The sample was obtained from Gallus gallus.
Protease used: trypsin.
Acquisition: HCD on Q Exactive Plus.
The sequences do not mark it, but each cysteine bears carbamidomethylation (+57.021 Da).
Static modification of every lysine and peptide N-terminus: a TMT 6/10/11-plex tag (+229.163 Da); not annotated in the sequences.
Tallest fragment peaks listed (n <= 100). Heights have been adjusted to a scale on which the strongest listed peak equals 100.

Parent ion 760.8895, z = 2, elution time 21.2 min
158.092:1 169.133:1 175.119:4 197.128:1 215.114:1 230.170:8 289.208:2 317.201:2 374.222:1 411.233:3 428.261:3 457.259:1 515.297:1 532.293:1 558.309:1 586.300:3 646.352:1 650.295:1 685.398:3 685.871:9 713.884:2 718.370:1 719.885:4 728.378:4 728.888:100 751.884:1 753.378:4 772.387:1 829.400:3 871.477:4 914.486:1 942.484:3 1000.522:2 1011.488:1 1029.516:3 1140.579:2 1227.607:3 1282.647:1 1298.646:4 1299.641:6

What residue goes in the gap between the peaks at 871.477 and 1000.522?
The spacing comes out at 129.045. That corresponds to glutamate (E), residue mass 129.043.

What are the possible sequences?
SGM[Oxidation]EWGLSPVGR (99%)

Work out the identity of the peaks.
y1 (175.119) | y4 (428.261) | y5 (515.297) | y7 (685.398) | y8 (871.477) | y9 (1000.522) | b1 (317.201) | b2 (374.222) | b4 (650.295) | y1-NH3 (158.092) | y2-NH3 (215.114) | y4-NH3 (411.233) | y11-CH4SO (1140.579) | b3-CH4SO (457.259) | b4-CH4SO (586.300) | b6-CH4SO (829.400) | b7-CH4SO (942.484) | b8-CH4SO (1029.516) | a1 (289.208) | precursor-CH4SO++ (728.888) | precursor-H2O++ (751.884) | intact tag (230.170)

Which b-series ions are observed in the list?
b1, b2 and b4.